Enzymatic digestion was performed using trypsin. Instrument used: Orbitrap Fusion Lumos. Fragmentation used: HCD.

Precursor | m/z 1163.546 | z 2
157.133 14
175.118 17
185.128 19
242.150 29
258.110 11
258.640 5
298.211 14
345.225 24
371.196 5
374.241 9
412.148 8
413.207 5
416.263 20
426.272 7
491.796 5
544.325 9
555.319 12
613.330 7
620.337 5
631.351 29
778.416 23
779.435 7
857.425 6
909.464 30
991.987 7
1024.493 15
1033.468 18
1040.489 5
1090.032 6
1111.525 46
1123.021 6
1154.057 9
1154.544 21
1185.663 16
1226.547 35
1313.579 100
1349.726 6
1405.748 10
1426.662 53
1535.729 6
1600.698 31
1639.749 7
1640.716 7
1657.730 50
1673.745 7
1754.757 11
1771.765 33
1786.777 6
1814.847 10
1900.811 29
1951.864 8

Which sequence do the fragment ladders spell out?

Precursor m/z = 1163.546, charge = 2+, neutral mass = 2325.077 Da.

Series: y; read from: C-terminus; start: water plus a proton (19.018):
y1 175.118: +156.100 = R
y3 345.225: +170.107 = a gap (could be A + V, or G + L/I, in either order)
y4 416.263: +71.038 = A
y5 544.325: +128.062 = Q
y6 631.351: +87.026 = S
y7 778.416: +147.065 = F
y8 909.464: +131.048 = M
y9 1024.493: +115.029 = D
y10 1111.525: +87.032 = S
y11 1226.547: +115.022 = D
y12 1313.579: +87.032 = S
y13 1426.662: +113.083 = L/I
y(n) 1600.698: +174.036 = a gap of unknown composition
y(n) 1657.730: +57.032 = G
y(n) 1771.765: +114.035 = N
y(n) 1900.811: +129.046 = E
From the last y ion up to MH+: 425.27 = a gap of unknown composition

b series read N-terminus first; origin at a proton (1.007):
b2 185.128: +184.121 = a gap (could be A + L/I, in either order)
b3 298.211: +113.083 = L/I
b4 426.272: +128.061 = Q
b5 555.319: +129.047 = E

Sequence with mass gaps: (184.121 Da)LQENG(174.036 Da)LSDSDMFSQA(170.107 Da)R. I and L are not distinguished.

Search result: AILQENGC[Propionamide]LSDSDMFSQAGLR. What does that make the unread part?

184.121 Da is AI, whose residues add up to 184.121.
174.036 Da is C[Propionamide], whose residues add up to 174.046.
170.107 Da is GL, whose residues add up to 170.106.
Total: 2325.073 Da calculated, 2325.077 Da from the precursor.

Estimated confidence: 90%
Assignments: 175.118 [y1], 345.225 [y3], 416.263 [y4], 544.325 [y5], 631.351 [y6], 778.416 [y7], 909.464 [y8], 1024.493 [y9], 1111.525 [y10], 1226.547 [y11], 1313.579 [y12], 1426.662 [y13], 1600.698 [y14], 1657.730 [y15], 1771.765 [y16], 1900.811 [y17], 185.128 [b2], 298.211 [b3], 426.272 [b4], 555.319 [b5], 613.330 [y6-18], 1639.749 [y15-18], 1640.716 [y15-17], 1754.757 [y16-17], 157.133 [a2], 1154.544 [prec-18^2+], 242.150 [internal LQ], 258.110 [internal QE]